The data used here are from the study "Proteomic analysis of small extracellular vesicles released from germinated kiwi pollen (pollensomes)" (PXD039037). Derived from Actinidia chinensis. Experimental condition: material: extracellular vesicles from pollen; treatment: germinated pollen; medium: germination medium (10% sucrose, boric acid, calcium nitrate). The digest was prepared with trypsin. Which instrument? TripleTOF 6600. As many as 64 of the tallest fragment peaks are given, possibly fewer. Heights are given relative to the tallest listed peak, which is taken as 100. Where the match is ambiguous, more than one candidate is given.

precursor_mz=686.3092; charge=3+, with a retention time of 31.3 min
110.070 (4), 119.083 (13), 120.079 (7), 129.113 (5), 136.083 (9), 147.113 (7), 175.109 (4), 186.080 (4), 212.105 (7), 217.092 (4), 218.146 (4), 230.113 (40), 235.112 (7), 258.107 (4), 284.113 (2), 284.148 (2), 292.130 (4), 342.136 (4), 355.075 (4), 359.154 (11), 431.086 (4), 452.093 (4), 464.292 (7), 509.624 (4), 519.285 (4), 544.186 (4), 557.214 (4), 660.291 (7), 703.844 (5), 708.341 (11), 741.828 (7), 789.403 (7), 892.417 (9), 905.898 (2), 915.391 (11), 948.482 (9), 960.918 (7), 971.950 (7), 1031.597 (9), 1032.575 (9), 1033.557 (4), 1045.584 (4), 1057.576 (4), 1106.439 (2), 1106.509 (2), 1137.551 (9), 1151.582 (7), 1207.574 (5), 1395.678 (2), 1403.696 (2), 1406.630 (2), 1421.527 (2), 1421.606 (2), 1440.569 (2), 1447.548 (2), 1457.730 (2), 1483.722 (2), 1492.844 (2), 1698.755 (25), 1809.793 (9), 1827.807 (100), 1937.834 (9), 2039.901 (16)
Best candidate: TQESESEDDRETWGFLK
Probability: 0.90
Modifications: none
Elemental formula: C87H129N23O35
Theoretical neutral mass: 2055.9021 Da
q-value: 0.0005
Order taken from the database: T1-Q2, S4-S6, E7-D8, D9-W13, G14-L16
Annotation: 147.113: y1; 464.292: y4; 1151.582: y9; 1395.678: y11; 1698.755: y14; 1827.807: y15; 230.113: b2; 359.154: b3; 1809.793: y15-H2O; 905.898: y15-NH3 2+; 1937.834: y16-H2O; 212.105: b2-H2O; 342.136: b3-NH3; 557.214: b5-H2O; 258.107: int(QE); 120.079: immonium F; 129.113: immonium R